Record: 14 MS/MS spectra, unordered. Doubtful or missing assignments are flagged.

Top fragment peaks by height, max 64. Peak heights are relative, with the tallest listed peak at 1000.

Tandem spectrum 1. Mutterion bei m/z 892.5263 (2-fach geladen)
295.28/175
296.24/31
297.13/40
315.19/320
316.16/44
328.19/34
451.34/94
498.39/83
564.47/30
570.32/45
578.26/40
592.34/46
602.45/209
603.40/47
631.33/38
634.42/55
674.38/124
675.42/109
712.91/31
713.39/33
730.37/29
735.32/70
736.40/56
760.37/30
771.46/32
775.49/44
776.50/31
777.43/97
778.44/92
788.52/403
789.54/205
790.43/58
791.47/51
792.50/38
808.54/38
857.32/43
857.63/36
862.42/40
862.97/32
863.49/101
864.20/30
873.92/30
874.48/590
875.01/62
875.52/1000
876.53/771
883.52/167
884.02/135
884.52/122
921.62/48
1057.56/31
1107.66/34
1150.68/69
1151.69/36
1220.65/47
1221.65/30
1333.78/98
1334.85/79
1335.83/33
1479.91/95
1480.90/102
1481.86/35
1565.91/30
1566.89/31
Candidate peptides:
* [iTRAQ8plex]-TLN[Deamidated]NDIMLIK[iTRAQ8plex] [0.65]
Neutral mass: 1783.038 Da
Peak assignments: [(451.34, "y1"), (564.47, "y2"), (634.42, "b3"), (730.37, "b4-18"), (808.54, "y4"), (863.49, "b5"), (883.52, "precursor-18^2"), (921.62, "y5"), (1107.66, "b7"), (1150.68, "y7"), (1151.69, "y7 M+1"), (1220.65, "b8"), (1221.65, "b8 M+1"), (1333.78, "b9"), (1334.85, "b9 M+1")]

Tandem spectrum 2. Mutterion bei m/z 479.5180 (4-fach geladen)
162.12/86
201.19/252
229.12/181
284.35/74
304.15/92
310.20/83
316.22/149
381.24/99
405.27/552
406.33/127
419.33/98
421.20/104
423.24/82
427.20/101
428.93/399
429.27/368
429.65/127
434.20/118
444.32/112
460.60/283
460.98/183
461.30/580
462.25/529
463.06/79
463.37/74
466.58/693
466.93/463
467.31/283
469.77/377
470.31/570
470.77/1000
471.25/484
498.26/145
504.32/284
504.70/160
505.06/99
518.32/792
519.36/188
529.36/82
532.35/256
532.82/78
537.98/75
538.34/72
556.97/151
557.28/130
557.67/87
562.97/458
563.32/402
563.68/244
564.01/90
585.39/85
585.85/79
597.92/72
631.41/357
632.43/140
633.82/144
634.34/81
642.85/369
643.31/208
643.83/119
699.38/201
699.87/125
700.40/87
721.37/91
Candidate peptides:
* DLTDYLMK[iTRAQ8plex]ILTER [0.99]
Elemental formula: C78[13C]7H143N20[15N]O26S | Calculated mass: 1914.0439 Da | Neutral mass: 1914.043 Da | Order taken from the database: D1-L2, T3-L6, E12-R13
Peak assignments: [(201.19, "a2"), (229.12, "b2"), (304.15, "y2"), (405.27, "y3"), (406.33, "y3 M+1"), (518.32, "y4"), (519.36, "y4 M+1"), (532.35, "y6^2"), (563.32, "y11^3"), (597.92, "y7^2"), (631.41, "y5"), (632.43, "y5 M+1"), (642.85, "b8^2"), (699.38, "b9^2"), (721.37, "b6")]

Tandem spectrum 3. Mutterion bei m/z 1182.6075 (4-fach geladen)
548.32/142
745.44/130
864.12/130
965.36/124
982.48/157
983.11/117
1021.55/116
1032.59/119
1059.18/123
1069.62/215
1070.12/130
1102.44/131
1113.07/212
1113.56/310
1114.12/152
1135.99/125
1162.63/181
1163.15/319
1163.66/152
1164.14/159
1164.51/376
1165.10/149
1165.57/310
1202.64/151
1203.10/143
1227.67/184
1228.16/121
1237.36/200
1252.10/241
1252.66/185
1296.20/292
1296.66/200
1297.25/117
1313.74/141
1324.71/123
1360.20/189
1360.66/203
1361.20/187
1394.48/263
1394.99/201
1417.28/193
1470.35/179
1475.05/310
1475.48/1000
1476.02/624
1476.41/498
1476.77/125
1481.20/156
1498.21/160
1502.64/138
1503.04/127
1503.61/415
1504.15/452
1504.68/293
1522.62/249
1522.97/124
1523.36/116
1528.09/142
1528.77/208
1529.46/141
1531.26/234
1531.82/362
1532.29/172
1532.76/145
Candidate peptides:
* K[iTRAQ8plex]DIENQYETQITQIEHEVSSSGQEVQSSAK[iTRAQ8plex]EVTQLR [0.90]
Elemental formula: C186[13C]14H328N56[15N]2O73 | Calculated mass: 4726.4147 Da | Neutral mass: 4726.401 Da | Order taken from the database: K1-D2, I3-Q6, Y7-E8, T9-Q10, I11-I14, E15-E17, S19-Q23, E24-K30, E31-R36
Peak assignments: [(548.32, "b2"), (745.44, "y6"), (1032.59, "b6"), (1059.18, "y26^3"), (1069.62, "b15^2 or y17^2"), (1113.56, "y18^2"), (1162.63, "y19^2"), (1202.64, "b17^2"), (1252.10, "b18^2"), (1324.71, "b8"), (1360.66, "y22^2"), (1475.48, "b23^2")]

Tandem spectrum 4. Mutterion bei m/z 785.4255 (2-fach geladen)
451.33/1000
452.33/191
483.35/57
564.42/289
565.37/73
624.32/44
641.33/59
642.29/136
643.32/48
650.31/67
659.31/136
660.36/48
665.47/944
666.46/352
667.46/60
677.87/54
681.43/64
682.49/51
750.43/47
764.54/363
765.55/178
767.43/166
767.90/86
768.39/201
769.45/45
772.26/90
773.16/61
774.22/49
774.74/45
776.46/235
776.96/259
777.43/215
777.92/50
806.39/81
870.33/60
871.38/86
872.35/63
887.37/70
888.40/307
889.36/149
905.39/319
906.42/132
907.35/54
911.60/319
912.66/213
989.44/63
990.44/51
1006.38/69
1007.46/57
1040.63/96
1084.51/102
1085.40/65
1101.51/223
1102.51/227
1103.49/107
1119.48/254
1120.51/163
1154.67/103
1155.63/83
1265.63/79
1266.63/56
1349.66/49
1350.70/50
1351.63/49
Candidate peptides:
* TNAENEFVTIK[iTRAQ8plex] [0.99]
Elemental formula: C62[13C]7H112N17[15N]O23 | Calculated mass: 1568.8353 Da | Neutral mass: 1568.836 Da | Order taken from the database: T1-N2, A3-E4
Peak assignments: [(451.33, "y1"), (452.33, "y1 M+1"), (564.42, "y2"), (565.37, "y2 M+1"), (641.33, "b6-18"), (642.29, "b6-17"), (643.32, "b6-17 M+1"), (659.31, "b6"), (660.36, "b6 M+1"), (665.47, "y3"), (666.46, "y3 M+1"), (677.87, "y9^2"), (764.54, "y4"), (765.55, "y4 M+1"), (776.46, "precursor-18^2"), (806.39, "b7"), (887.37, "b8-18"), (888.40, "b8-17"), (889.36, "b8-17 M+1"), (905.39, "b8"), (906.42, "b8 M+1"), (911.60, "y5"), (912.66, "y5 M+1"), (989.44, "b9-17"), (990.44, "b9-17 M+1"), (1006.38, "b9"), (1040.63, "y6"), (1101.51, "b10-18"), (1102.51, "b10-17"), (1103.49, "b10-17 M+1"), (1119.48, "b10"), (1120.51, "b10 M+1"), (1154.67, "y7"), (1155.63, "y7 M+1"), (1265.63, "y8-18")]

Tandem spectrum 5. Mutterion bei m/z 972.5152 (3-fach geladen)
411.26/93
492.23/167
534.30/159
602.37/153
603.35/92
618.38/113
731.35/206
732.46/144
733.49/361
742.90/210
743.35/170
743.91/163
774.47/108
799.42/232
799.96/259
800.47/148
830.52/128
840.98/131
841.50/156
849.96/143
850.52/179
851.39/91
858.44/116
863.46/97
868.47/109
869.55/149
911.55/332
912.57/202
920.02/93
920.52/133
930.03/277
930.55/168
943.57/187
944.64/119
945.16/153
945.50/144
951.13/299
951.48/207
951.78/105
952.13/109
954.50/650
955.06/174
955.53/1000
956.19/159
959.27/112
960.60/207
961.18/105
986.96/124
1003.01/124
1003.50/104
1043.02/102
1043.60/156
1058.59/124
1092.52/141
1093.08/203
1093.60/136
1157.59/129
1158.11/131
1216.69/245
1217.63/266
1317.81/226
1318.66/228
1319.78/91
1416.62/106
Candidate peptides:
* [iTRAQ8plex]-LQVEHPVTEM[Oxidation]ITGTDLVEWQLR with an M+1 precursor [0.80]
Neutral mass: 2914.524 Da (M+1 peak)
Peak assignments: [(602.37, "y4"), (731.35, "y5"), (742.90, "b10^2"), (774.47, "b4"), (799.42, "b11^2"), (830.52, "y6"), (840.98, "b12-18^2"), (849.96, "b12^2"), (869.55, "b13-18^2"), (911.55, "b5"), (912.57, "b5 M+1"), (920.02, "b14-18^2"), (943.57, "y7"), (944.64, "y7 M+1"), (1003.01, "y17^2"), (1043.02, "b16^2"), (1058.59, "y8"), (1092.52, "b17^2"), (1157.59, "b18^2"), (1216.69, "y10"), (1317.81, "y11"), (1318.66, "y11 M+1")]

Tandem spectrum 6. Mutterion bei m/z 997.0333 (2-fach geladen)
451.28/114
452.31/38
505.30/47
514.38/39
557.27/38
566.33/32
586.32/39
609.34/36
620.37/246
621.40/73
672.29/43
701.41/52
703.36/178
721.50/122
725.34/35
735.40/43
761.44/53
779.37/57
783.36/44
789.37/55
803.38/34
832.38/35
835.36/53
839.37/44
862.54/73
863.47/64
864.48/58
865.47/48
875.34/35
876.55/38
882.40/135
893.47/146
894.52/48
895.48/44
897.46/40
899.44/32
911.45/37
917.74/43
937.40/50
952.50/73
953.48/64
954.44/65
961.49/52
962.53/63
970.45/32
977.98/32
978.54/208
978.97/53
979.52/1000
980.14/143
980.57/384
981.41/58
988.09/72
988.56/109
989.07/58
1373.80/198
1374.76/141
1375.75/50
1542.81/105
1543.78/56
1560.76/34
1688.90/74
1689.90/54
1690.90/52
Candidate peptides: unidentified
Neutral mass: 1992.052 Da

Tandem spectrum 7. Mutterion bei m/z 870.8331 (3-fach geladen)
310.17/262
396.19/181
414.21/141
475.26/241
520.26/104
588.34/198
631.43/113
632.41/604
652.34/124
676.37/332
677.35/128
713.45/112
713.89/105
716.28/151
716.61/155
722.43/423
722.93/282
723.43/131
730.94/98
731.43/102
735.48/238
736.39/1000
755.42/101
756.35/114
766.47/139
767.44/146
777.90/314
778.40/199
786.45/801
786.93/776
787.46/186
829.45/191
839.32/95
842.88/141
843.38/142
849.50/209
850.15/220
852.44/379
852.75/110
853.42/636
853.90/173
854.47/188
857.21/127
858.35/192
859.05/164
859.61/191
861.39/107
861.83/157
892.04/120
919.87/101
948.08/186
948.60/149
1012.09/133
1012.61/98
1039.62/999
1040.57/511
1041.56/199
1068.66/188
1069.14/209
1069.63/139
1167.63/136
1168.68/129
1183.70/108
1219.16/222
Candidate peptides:
* NK[iTRAQ8plex]IIAATIENAQPILQIDNAR [0.90]
Elemental formula: C107[13C]7H196N33[15N]O35 | Calculated mass: 2609.4808 Da | Neutral mass: 2609.477 Da | Order taken from the database: N1-I4, A5-A11, P13-I14, D18-R21
Peak assignments: [(475.26, "y4"), (588.34, "y5"), (632.41, "a3"), (716.28, "y6"), (722.43, "b11^2"), (786.45, "b12^2"), (829.45, "y7"), (919.87, "y17^2"), (948.08, "b15^2"), (1012.09, "b16^2"), (1039.62, "y9"), (1040.57, "y9 M+1"), (1068.66, "b17^2"), (1167.63, "y10")]

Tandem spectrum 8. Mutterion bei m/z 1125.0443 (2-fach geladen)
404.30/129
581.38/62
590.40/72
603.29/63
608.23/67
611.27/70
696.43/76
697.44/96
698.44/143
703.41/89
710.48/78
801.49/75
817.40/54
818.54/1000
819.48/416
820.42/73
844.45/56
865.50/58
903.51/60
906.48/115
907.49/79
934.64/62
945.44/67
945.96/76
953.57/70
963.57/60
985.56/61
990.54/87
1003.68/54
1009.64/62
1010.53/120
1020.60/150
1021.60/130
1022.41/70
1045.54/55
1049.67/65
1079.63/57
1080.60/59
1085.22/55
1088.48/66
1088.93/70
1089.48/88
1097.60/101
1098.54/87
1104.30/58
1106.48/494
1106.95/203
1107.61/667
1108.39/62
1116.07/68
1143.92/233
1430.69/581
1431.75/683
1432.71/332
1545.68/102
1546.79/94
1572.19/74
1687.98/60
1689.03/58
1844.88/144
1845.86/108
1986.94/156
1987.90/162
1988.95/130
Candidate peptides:
* [iTRAQ8plex]-VWLDPNETN[Deamidated]EIANAN[Deamidated]SR [0.50]
* [iTRAQ8plex]-VWLDPNETN[Deamidated]EIAN[Deamidated]ANSR [0.25]
* [iTRAQ8plex]-VWLDPNETN[Deamidated]EIANANSR with an M+1 precursor [0.05]
* [iTRAQ8plex]-VWLDPN[Deamidated]ETNEIANAN[Deamidated]SR [0.05]
Neutral mass: 2248.074 Da
Peak assignments for the first candidate: [(404.30, "b1"), (590.40, "b2"), (703.41, "b3"), (801.49, "b4-17"), (818.54, "b4"), (819.48, "b4 M+1"), (990.54, "y9"), (1116.07, "precursor-18^2"), (1431.75, "y13"), (1432.71, "y13 M+1"), (1687.98, "b12"), (1689.03, "b12 M+1"), (1844.88, "a14")]

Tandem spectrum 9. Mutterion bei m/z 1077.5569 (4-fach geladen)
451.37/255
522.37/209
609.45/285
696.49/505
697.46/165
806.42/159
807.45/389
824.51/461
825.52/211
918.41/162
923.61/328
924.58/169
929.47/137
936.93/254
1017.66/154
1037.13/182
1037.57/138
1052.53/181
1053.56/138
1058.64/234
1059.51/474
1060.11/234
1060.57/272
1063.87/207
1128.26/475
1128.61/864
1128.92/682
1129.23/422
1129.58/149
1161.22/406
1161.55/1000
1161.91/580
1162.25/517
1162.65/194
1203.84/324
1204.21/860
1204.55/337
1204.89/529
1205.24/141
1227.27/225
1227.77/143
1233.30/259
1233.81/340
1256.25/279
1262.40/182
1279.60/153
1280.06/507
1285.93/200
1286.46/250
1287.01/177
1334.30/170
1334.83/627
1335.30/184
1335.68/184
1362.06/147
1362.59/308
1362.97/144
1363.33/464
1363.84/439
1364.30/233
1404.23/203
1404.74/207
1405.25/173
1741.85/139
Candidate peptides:
* [iTRAQ8plex]-K[iTRAQ8plex]DIENQYETQ[Deamidated]ITQIEHEVSSSGQEVQSSAK[iTRAQ8plex] with an M+1 precursor [0.80]
Neutral mass: 4306.198 Da (M+1 peak)
Peak assignments: [(451.37, "y1"), (522.37, "y2"), (609.45, "y3"), (696.49, "y4"), (697.46, "y4 M+1"), (824.51, "y5"), (825.52, "y5 M+1"), (923.61, "y6"), (924.58, "y6 M+1"), (936.93, "b18^3 or y23^3"), (1037.13, "b12^2 or b22-18^3"), (1052.53, "y7"), (1128.61, "b24^3"), (1161.91, "b25^3"), (1204.55, "b26^3"), (1262.40, "b28^3"), (1404.23, "y23^2"), (1741.85, "b25^2")]

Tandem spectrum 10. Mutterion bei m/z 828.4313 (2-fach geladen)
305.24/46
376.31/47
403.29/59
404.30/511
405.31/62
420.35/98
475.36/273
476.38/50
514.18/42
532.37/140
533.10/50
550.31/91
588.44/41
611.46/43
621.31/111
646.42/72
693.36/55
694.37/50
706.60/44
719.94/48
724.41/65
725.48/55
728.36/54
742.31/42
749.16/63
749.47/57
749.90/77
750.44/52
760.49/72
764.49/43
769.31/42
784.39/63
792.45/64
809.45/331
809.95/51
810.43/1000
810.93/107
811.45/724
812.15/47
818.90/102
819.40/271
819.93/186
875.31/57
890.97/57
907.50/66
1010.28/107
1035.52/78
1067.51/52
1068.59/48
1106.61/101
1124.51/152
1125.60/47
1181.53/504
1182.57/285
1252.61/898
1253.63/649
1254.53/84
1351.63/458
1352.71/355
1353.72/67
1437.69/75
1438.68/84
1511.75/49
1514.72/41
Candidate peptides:
* [iTRAQ8plex]-VAGGGGGFGAAGGFGGR [0.99]
Elemental formula: C65[13C]7H110N23[15N]O21 | Calculated mass: 1654.8483 Da | Neutral mass: 1654.848 Da | Order taken from the database: G9-A10, G12-R17
Peak assignments: [(376.31, "a1"), (404.30, "b1"), (405.31, "b1 M+1"), (475.36, "b2"), (476.38, "b2 M+1"), (532.37, "b3"), (550.31, "y6"), (621.31, "y7"), (646.42, "b5"), (742.31, "b7-18"), (749.47, "y9"), (760.49, "b7"), (819.40, "precursor-18^2"), (907.50, "b8"), (1035.52, "b10"), (1067.51, "y13"), (1106.61, "b11"), (1124.51, "y14"), (1125.60, "y14 M+1"), (1181.53, "y15"), (1182.57, "y15 M+1"), (1252.61, "y16"), (1253.63, "y16 M+1")]

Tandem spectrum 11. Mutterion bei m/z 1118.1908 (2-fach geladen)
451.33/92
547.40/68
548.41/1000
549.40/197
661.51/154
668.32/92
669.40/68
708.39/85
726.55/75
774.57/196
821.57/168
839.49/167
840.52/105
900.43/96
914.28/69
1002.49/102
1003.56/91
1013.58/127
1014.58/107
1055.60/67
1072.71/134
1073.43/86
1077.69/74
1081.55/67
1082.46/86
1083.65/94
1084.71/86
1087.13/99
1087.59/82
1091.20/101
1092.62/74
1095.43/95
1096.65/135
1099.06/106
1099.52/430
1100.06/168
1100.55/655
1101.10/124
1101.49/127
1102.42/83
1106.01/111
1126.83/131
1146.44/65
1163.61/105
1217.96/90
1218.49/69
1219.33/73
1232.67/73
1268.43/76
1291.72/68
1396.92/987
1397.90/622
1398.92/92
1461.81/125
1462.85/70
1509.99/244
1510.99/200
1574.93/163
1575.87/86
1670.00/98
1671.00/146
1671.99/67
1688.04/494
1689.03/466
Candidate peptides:
* VTIAQGGVLPNIQAVLLPK[iTRAQ8plex] [0.90]
Elemental formula: C96[13C]7H179N26[15N]O27 | Calculated mass: 2234.3669 Da | Neutral mass: 2234.367 Da | Order taken from the database: V1-V8, P10-I12, A14-V15
Peak assignments: [(451.33, "y1"), (548.41, "y2"), (549.40, "y2 M+1"), (661.51, "y3"), (708.39, "b8-18"), (726.55, "b8"), (774.57, "y4"), (821.57, "b9-18"), (839.49, "b9"), (840.52, "b9 M+1"), (1055.60, "y7-17"), (1072.71, "y7"), (1163.61, "b12"), (1291.72, "b13"), (1396.92, "y10"), (1397.90, "y10 M+1"), (1461.81, "b15"), (1462.85, "b15 M+1"), (1509.99, "y11"), (1510.99, "y11 M+1"), (1574.93, "b16"), (1575.87, "b16 M+1"), (1670.00, "b17-18"), (1671.00, "b17-17"), (1671.99, "b17-17 M+1"), (1688.04, "b17"), (1689.03, "b17 M+1")]

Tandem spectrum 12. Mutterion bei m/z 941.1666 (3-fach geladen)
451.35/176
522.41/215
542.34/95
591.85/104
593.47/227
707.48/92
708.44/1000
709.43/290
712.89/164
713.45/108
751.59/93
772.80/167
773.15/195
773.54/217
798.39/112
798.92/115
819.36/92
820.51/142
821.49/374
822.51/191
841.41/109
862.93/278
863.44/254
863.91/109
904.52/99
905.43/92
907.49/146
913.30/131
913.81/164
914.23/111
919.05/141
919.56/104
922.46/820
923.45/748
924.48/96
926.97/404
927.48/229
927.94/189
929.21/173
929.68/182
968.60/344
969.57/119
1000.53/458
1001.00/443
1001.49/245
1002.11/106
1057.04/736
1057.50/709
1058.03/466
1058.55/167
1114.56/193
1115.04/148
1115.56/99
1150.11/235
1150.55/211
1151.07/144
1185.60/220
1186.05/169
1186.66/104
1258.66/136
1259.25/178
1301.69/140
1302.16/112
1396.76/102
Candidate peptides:
* [iTRAQ8plex]-LGEHN[Deamidated]IDVLEGNEQFIN[Deamidated]AAK[iTRAQ8plex] [0.30]
* [iTRAQ8plex]-LGEHNIDVLEGNEQFIN[Deamidated]AAK[iTRAQ8plex] with an M+1 precursor [0.25]
* [iTRAQ8plex]-LGEHNIDVLEGN[Deamidated]EQFINAAK[iTRAQ8plex] with an M+1 precursor [0.15]
* [iTRAQ8plex]-LGEHNIDVLEGN[Deamidated]EQFIN[Deamidated]AAK[iTRAQ8plex] [0.10]
Neutral mass: 2820.478 Da
Peak assignments for the first candidate: [(451.35, "y1"), (522.41, "y2"), (593.47, "y3"), (708.44, "y4"), (709.43, "y4 M+1"), (713.45, "b10^2 or a4"), (798.92, "b12^2"), (821.49, "y5"), (822.51, "y5 M+1"), (863.44, "b13^2"), (926.97, "y14^2"), (968.60, "y6"), (1001.00, "b15^2"), (1057.50, "b16^2"), (1115.04, "b17^2"), (1150.55, "b18^2"), (1186.05, "b19^2"), (1396.76, "y10")]

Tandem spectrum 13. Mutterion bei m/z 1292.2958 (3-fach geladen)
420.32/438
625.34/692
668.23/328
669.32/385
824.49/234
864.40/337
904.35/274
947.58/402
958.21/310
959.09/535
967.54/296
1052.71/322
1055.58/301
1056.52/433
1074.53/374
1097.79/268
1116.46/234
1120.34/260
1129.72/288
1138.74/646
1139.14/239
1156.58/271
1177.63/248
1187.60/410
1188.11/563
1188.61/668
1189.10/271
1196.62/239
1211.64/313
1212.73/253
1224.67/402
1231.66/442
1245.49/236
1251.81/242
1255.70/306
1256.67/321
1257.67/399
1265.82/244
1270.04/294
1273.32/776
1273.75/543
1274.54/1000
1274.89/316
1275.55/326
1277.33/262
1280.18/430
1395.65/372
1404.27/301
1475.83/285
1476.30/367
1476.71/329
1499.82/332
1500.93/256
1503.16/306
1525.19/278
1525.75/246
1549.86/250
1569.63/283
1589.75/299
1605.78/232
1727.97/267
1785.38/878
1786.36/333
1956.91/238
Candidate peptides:
* [iTRAQ8plex]-DIENQYETQ[Deamidated]ITQIEHEVSSSGQEVQSSAK[iTRAQ8plex] with an M+1 precursor [0.50]
* [iTRAQ8plex]-DIENQYETQITQ[Deamidated]IEHEVSSSGQEVQSSAK[iTRAQ8plex] with an M+1 precursor [0.10]
Neutral mass: 3873.866 Da (M+1 peak)
Peak assignments for the first candidate: [(420.32, "b1"), (824.49, "y5"), (864.40, "y14^2"), (904.35, "b5"), (1052.71, "y7"), (1074.53, "b15^2"), (1139.14, "b16^2"), (1188.61, "b17^2"), (1196.62, "b7"), (1224.67, "y20^2"), (1404.27, "y23^2"), (1476.30, "b23^2"), (1525.75, "b24^2"), (1549.86, "y25^2"), (1589.75, "b25^2"), (1727.97, "y28^2")]

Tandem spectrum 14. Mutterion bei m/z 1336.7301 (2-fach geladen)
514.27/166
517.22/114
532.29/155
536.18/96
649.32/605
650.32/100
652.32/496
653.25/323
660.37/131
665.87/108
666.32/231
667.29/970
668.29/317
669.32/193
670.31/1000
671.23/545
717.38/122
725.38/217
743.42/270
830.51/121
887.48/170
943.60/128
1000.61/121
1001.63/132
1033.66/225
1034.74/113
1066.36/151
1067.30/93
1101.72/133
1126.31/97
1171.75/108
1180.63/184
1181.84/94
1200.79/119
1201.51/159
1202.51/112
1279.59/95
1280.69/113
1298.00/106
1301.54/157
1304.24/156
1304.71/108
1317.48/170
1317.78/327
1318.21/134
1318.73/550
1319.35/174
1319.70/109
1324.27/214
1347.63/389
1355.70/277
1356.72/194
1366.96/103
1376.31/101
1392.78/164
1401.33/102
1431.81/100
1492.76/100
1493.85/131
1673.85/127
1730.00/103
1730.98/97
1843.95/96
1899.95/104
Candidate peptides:
* [iTRAQ8plex]-NQILNLTTDNANILLQ[Deamidated]IDNAR [0.50]
* [iTRAQ8plex]-NQILNLTTDNANILLQIDN[Deamidated]AR [0.40]
The doubt is over which residue is modified.
Neutral mass: 2671.446 Da
Peak assignments for the first candidate: [(660.37, "b3"), (717.38, "y6"), (830.51, "y7"), (887.48, "b5"), (943.60, "y8"), (1000.61, "b6"), (1101.72, "b7"), (1317.78, "b9"), (1355.70, "y12"), (1356.72, "y12 M+1"), (1431.81, "b10"), (1730.00, "b13"), (1730.98, "b13 M+1"), (1899.95, "y17")]

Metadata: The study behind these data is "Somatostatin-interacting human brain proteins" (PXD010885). Sample species: Homo sapiens. Sample conditions: material: brain frontal lobe extract; clinical group: non-dementia postmortem; extract: streptavidin affinity capture eluate with biotinylated somatostatin peptide baits; mixed baits: SST28, SST14, SST14Δ7–10 control. Enzyme used for proteolysis: trypsin. Note that the data were acquired on Orbitrap Fusion ETD with CID fragmentation. Fragments were measured at unit resolution, so match them within 0.5 m/z.